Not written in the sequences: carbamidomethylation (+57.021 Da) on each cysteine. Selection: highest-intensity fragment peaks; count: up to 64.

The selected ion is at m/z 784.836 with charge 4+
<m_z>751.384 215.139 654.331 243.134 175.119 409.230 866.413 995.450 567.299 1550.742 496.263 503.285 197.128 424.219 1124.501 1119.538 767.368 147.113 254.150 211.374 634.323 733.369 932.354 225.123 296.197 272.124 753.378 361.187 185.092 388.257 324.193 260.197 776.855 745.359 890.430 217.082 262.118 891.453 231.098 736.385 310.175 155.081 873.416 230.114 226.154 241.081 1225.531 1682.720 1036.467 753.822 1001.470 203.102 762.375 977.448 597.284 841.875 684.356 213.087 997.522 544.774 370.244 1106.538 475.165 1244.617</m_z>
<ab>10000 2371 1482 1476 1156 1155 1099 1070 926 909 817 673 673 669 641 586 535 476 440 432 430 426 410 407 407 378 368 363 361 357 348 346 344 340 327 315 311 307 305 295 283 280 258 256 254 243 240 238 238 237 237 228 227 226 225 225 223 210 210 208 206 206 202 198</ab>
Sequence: ELVGDTGSQEGDHEPSGSETEEDPSASPHR 90%
Mods: none
Chemical formula: C125H190N38O57
Intensity explained: 66%
Bond coverage: 12 of 29
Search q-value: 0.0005
Protein's organism: Cricetulus griseus
Residues the ladder does not order: E1-L2, V3-E14, P15-E19, P28-H29
Annotated peaks: y1 = 175.12, internal-PS = 185.09, internal-ET-28 = 203.10, internal-DP = 213.09, a2 = 215.14, internal-DT = 217.08, b2-18 = 225.12, internal-ET = 231.10, b2 = 243.13, internal-VGD = 272.12, b3-18 = 324.19, y3 = 409.23, internal-TEED = 475.17, y4 = 496.26, y5 = 567.30, b6-18 = 597.28, y6 = 654.33, y7-18 = 733.37, y7 = 751.38, y16^2 = 841.88, y8 = 866.41, y9-18 = 977.45, y9 = 995.45, y10 = 1124.50, y11 = 1225.53, y16 = 1682.72

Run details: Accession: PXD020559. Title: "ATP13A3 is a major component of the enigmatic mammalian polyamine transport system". The sample analysed here came from Cricetulus griseus. Conditions of this sample: strain: CHO cells; material: cells; extract: membrane fraction. Proteolysis was carried out with trypsin. Note that the instrument was Q Exactive HF. The peak lists were processed by MaxQuant, which moves fragments of known charge to their 1+ m/z.